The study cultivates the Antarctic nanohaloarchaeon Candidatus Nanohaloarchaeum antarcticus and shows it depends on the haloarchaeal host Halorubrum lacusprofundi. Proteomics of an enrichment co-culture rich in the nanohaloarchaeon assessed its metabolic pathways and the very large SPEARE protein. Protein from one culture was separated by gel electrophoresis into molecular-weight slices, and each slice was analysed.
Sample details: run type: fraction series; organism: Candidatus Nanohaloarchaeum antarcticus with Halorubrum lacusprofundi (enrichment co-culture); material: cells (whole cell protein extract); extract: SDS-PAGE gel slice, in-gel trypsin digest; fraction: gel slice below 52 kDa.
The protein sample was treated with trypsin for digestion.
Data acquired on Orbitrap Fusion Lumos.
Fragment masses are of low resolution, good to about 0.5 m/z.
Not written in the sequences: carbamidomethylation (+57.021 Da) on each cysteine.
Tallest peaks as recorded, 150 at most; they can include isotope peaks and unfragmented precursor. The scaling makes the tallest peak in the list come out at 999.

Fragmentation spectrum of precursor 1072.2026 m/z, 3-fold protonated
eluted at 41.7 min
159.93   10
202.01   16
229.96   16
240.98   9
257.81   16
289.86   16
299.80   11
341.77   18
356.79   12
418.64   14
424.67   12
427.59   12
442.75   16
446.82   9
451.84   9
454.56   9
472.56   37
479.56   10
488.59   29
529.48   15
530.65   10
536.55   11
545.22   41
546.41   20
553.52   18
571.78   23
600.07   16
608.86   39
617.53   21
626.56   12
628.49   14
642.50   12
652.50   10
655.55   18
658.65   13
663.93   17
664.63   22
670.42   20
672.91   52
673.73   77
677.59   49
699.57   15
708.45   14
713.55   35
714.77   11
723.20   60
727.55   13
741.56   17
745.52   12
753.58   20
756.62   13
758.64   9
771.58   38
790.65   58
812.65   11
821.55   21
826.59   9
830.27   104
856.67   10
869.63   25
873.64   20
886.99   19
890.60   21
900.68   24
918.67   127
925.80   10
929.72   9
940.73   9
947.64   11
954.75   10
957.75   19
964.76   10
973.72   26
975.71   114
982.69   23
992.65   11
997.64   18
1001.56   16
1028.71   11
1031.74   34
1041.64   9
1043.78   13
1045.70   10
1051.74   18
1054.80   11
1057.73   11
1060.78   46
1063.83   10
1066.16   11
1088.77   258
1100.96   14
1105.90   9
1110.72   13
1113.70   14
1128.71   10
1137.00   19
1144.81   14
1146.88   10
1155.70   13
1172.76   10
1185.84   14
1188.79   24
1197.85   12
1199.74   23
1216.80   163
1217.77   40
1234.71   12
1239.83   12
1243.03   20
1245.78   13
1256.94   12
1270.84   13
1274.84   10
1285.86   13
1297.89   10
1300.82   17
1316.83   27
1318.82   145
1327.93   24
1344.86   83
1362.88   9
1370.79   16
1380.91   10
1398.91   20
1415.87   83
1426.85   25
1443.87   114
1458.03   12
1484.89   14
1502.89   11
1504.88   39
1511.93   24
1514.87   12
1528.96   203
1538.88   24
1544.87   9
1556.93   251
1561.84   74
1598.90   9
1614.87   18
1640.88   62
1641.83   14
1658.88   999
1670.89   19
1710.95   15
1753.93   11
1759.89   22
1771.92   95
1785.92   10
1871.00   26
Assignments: y6 (677.59) | y7 +L (790.65) | y9 +LQ (1031.74) | y12 +TEG (1318.82) | y13 +W (1504.88) | y14 +G (1561.84) | y15 +P (1658.88) | y15^2 (830.27) | y16 +I (1771.92) | y17 +V (1871.00) | b4 (472.56) | b7 +PTT (771.58) | b9 +FG (975.71) | b9^2 (488.59) | b11 +LQ (1216.80) | b12 +Q (1344.86) | b13 +V (1443.87) | b14 +I (1556.93) | y15-H2O (1640.88) | b13-NH3 (1426.85) | b28-H2O^2 (1511.93) | a8 (890.60) | a10 (1060.78) | a11 (1188.79) | a12 (1316.83) | a13 (1415.87) | a14 (1528.96) | y8 or b8 (918.67) | y10 or b10 (1088.77) | y15-H2O iso1 (1641.83)
Ranking:
* ERGEPTTFGLQQVIPGWTEGLQLMQEGGR | 0.99
Calculated mass: 3213.5877 Da
Cleavages seen: 13 of 28
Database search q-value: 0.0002
Observed mass: 3213.586 Da